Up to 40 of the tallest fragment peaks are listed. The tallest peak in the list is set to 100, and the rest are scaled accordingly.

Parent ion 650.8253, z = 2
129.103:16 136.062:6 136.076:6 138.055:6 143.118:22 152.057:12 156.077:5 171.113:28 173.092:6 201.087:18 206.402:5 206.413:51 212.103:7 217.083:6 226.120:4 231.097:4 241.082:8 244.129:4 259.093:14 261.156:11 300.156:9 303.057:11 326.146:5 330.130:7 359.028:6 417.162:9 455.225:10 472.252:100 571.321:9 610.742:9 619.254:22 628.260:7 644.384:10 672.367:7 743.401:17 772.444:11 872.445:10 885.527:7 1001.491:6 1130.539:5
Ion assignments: 261.156 -> y2 +NK | 472.252 -> y4 +PN | 571.321 -> y5 +V | 672.367 -> y6 +T | 743.401 -> y7 +A | 872.445 -> y8 +E | 1001.491 -> y9 +E | 1130.539 -> y10 +E | 171.113 -> b2 +VA | 300.156 -> b3 +E | 129.103 -> y1-H2O | 244.129 -> y2-NH3 | 455.225 -> y4-NH3 | 143.118 -> a2 | 173.092 -> int. AT | 201.087 -> int. AE | 212.103 -> int. PN | 231.097 -> int. EE-CO | 241.082 -> int. EE-H2O | 259.093 -> int. EE | 326.146 -> int. PNN | 330.130 -> int. AEE
Best candidate: VAEEEATVPNNK
How sure: confident, 99%
Elemental formula: C54H89N15O22; Theoretical neutral mass: 1299.6307 Da; Intensity explained: 63%; Bond coverage: 8 of 11; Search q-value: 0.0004; Protein match: L-lactate dehydrogenase B chain (LDHB, P07195); Protein's organism: Homo sapiens; Observed mass: 1299.636 Da; Cleavage: one end was not made by the enzyme; Stretches of unproven order: V1-A2, P9-N10, N11-K12

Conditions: The sample was taken from Homo sapiens. Human gut organoids were induced to form enteroendocrine cells by transient NEUROG3 expression to map the hormones and peptides these cells secrete. Conditioned media from forskolin-stimulated organoids were split by a 10 kDa filter, and the endogenous peptide filtrate was analysed by LC-MS. Ileal enteroendocrine organoid secretomes are compared with control organoids in triplicate. Sample details: material: organoid conditioned medium; treatment: forskolin; dose: 10 µM; time: 24 h secretion after 5 days differentiation; extract: 10 kDa filtrate, endogenous peptides. Proteins were cut into peptides with trypsin. The fragmentation method was HCD, and the measurements were made on Q Exactive HF.